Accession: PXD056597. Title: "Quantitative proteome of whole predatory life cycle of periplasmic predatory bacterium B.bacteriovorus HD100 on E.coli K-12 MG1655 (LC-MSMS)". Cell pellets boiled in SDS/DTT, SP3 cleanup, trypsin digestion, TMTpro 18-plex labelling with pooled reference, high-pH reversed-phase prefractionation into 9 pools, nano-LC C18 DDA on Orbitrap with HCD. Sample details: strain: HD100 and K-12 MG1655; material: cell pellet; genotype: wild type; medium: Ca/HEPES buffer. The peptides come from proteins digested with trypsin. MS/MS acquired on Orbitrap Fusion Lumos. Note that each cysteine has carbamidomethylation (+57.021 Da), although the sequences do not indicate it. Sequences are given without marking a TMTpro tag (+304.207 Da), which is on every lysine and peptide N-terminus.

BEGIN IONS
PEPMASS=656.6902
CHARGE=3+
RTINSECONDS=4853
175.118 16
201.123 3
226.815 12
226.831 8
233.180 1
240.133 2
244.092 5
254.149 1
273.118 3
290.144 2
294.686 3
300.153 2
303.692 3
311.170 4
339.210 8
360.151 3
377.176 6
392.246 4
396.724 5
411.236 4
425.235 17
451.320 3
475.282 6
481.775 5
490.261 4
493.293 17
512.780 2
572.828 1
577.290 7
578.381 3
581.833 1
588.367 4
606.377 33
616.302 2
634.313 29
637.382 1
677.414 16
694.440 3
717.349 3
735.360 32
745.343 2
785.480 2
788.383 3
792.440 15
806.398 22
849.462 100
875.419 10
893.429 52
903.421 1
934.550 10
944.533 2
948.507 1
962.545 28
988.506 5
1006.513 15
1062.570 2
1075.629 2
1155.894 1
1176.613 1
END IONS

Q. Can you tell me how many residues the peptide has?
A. Number of residues: 17.

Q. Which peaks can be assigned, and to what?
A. 175.118 is y1; 201.123 is internal LS; 244.092 is internal ADG; 273.118 is y2-NH3; 290.144 is y2; 300.153 is internal LAD; 360.151 is y3-NH3; 377.176 is y3; 392.246 is b1; 475.282 is b2-H2O; 490.261 is y4; 493.293 is b2; 577.290 is y5; 578.381 is a3; 588.367 is b3-H2O; 606.377 is b3; 616.302 is y6-H2O; 634.313 is y6; 677.414 is b4; 717.349 is y7-H2O; 735.360 is y7; 788.383 is y8-H2O; 792.440 is b5; 806.398 is y8; 849.462 is b6; 875.419 is y9-H2O; 893.429 is y9; 934.550 is a7; 944.533 is b7-H2O; 962.545 is b7; 988.506 is y10-H2O; 1006.513 is y10; 1075.629 is b8; 1176.613 is y12

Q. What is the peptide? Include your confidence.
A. STLADGLLSATGSLSDR, 0.99